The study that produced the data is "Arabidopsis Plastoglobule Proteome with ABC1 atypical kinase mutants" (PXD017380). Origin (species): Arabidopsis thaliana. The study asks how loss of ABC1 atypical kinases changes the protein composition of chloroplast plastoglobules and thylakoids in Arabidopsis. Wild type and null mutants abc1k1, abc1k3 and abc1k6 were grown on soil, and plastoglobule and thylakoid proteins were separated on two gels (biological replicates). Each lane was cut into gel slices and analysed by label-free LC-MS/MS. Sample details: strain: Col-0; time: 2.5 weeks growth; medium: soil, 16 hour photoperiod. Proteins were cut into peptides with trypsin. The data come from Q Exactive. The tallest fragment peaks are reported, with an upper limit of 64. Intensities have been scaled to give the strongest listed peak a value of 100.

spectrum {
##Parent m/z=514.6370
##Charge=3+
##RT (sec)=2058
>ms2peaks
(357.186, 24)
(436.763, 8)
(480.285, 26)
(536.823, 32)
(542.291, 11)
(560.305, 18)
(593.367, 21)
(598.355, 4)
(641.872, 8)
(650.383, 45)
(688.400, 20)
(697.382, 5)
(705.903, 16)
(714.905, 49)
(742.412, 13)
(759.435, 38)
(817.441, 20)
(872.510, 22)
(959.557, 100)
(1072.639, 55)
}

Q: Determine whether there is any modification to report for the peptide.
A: No reportable modification.

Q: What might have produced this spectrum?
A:
1) LENLLSLAKENVAK 99%

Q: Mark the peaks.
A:
959.56  y9
1072.64  y10
714.91  y13++
650.38  y12++
759.44  y7
536.82  y10++
480.29  y9++
872.51  y8
593.37  y11++
688.40  y6
560.31  y5
705.90  y13-H2O++
742.41  y7-NH3
542.29  y5-H2O
641.87  y12-NH3++
436.76  y8++